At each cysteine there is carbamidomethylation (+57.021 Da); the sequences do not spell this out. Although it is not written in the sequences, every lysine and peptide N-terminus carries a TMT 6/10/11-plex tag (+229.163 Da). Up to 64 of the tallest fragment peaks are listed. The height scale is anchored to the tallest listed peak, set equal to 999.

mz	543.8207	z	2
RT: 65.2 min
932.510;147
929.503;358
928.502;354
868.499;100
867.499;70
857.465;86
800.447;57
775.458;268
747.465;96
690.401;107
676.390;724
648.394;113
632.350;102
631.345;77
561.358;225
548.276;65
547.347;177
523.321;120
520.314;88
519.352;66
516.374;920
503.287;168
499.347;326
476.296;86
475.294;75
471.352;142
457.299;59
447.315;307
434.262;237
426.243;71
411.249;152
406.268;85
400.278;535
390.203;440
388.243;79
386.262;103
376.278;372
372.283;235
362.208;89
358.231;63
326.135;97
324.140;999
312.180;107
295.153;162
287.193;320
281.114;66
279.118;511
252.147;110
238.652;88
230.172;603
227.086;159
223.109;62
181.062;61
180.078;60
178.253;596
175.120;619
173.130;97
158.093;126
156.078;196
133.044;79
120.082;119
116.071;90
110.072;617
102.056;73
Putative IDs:
1. GFIEVHR (secure)
Modifications: only the fixed ones | Mass error: +7.7 ppm | Intensity explained: 37% | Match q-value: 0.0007 | Protein: Transcriptional regulator, MarR family (Dhaf_0508, B8FU26) | Protein positions: 89-95 | Protein's organism: Desulfitobacterium hafniense | Measured neutral mass: 1085.627 Da
Fragment annotation:
- immonium E, 102.056
- immonium H, 110.072
- immonium F, 120.082
- y1-NH3, 158.093
- y1, 175.120
- cleaved tag, 230.172
- b1, 287.193
- y2-NH3, 295.153
- y2, 312.180
- int FIE, 390.203
- a2, 406.268
- y3, 411.249
- b2, 434.262
- a3, 519.352
- b3, 547.347
- a4, 648.394
- b4, 676.390
- a5, 747.465
- b5, 775.458
- y6, 800.447

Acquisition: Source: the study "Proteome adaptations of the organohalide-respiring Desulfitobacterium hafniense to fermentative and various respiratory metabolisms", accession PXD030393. Source organism: Desulfitobacterium hafniense DCB-2. Sample details: strain: DCB-2; material: cells; extract: OFF-Gel peptide fraction; fraction: 10. Enzyme: trypsin. Which instrument and fragmentation? Orbitrap Fusion Lumos and HCD.